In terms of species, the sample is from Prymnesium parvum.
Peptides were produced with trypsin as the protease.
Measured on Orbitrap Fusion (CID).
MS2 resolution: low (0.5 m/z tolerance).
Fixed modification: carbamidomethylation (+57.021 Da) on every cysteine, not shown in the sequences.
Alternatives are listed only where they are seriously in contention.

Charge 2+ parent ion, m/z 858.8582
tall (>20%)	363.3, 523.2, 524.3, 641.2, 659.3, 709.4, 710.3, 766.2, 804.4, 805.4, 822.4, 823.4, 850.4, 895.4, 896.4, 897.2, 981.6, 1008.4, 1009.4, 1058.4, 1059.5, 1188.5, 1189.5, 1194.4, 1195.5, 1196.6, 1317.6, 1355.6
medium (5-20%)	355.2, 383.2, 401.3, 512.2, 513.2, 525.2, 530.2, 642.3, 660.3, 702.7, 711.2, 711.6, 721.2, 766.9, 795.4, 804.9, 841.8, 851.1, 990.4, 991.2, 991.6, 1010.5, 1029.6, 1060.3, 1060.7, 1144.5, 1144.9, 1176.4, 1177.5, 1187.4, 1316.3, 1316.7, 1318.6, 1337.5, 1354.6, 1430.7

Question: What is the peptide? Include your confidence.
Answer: GETLEEYWWCTDK (confidence 99%)

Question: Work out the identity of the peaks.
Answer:
ion	m/z
y3 +TDK	363.3
y4 +C	523.2
y5 +W	709.4
y6 +W	895.4
y7 +Y	1058.4
y8 +E	1187.4
b4	401.3
b5 +E	530.2
b6 +E	659.3
b7 +Y	822.4
b8 +W	1008.4
b9 +W	1194.4
b10 +C	1354.6
b4-H2O	383.2
b5-H2O	512.2
b6-H2O	641.2
b7-H2O	804.4
b8-H2O	990.4
b6-H2O M+1	642.3
b6 M+1	660.3

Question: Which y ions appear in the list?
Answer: y3, y4, y5, y6, y7 and y8.

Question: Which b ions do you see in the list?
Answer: b4, b5, b6, b7, b8, b9 and b10.